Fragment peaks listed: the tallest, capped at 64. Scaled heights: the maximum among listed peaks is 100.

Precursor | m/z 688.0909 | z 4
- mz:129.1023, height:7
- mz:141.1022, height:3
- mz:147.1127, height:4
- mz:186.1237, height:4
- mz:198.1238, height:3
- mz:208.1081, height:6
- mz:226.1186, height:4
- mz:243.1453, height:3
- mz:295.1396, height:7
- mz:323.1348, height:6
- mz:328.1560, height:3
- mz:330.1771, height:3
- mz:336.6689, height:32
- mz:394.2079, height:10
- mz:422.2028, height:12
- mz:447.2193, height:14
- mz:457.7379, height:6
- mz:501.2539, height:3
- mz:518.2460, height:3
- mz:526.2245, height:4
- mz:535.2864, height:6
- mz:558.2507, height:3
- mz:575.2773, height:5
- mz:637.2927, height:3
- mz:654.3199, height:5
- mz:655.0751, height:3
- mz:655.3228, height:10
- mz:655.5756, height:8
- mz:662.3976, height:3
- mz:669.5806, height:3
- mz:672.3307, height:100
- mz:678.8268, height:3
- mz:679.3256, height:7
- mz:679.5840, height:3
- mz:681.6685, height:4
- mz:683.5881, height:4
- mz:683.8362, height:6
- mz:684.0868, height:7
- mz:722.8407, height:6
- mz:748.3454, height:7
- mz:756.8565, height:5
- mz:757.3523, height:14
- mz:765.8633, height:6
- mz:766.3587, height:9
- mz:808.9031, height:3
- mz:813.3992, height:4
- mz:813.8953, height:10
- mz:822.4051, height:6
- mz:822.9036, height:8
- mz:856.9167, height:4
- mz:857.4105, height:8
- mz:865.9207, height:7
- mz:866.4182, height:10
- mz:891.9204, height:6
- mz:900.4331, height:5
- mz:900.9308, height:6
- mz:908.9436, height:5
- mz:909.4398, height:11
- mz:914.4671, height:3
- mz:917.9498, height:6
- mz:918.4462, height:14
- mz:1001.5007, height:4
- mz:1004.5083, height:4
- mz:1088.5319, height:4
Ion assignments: 129.1023 -> y1-H2O | 147.1127 -> y1 | 198.1238 -> a2 | 208.1081 -> b2-H2O | 226.1186 -> b2 | 323.1348 -> b3-NH3 | 328.1560 -> y6-NH3++ | 330.1771 -> internal SK[GG] | 336.6689 -> y6++ | 422.2028 -> b4-NH3 | 447.2193 -> y4 | 457.7379 -> y7++ | 501.2539 -> y8++ | 526.2245 -> internal PQGNE | 535.2864 -> b5-NH3 | 558.2507 -> y5-NH3 | 575.2773 -> y5 | 654.3199 -> y6-H2O | 662.3976 -> b6-H2O | 672.3307 -> y6 | 678.8268 -> b12-H2O++ | 679.3256 -> b12-NH3++ | 683.5881 -> precursor-H2O++++ | 683.8362 -> precursor-NH3++++ | 684.0868 -> precursor-NH3++++ M+1 | 722.8407 -> b13-NH3++ | 765.8633 -> b14-H2O++ | 766.3587 -> b14-NH3++ | 822.4051 -> b15-H2O++ | 822.9036 -> b15-NH3++ | 865.9207 -> b16-H2O++ | 866.4182 -> b16-NH3++ | 909.4398 -> b17-H2O++ | 914.4671 -> y7 | 918.4462 -> b17++ | 1001.5007 -> y8 | 1004.5083 -> b9-NH3 | 1088.5319 -> y9
Best hit: QPNVIKPEDHSESSLSSK[GG]PQGNEK - 0.90
Modifications: a diglycine remnant of ubiquitin on K18; Molecular formula: C114H185N35O44; Monoisotopic mass: 2748.3315 Da; Explained intensity: 70%; Bonds covered: 8 of 23; Source protein: Ammonium transporter (AMT1, A0A0F7SN95); Taxon: Phaffia rhodozyma; Order taken from the database: Q1-P2, N3-L15, G21-E23

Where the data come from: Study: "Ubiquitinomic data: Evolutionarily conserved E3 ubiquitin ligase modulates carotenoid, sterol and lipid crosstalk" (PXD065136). The biological material was derived from Phaffia rhodozyma. Recorded for this sample: strain: CBS 6938; genotype: wild type; material: cells; time: 12 h culture; extract: K-ε-GG ubiquitin remnant peptide enrichment. Proteins were subjected to digestion with trypsin. How were the spectra acquired? On Q Exactive HF-X, using HCD.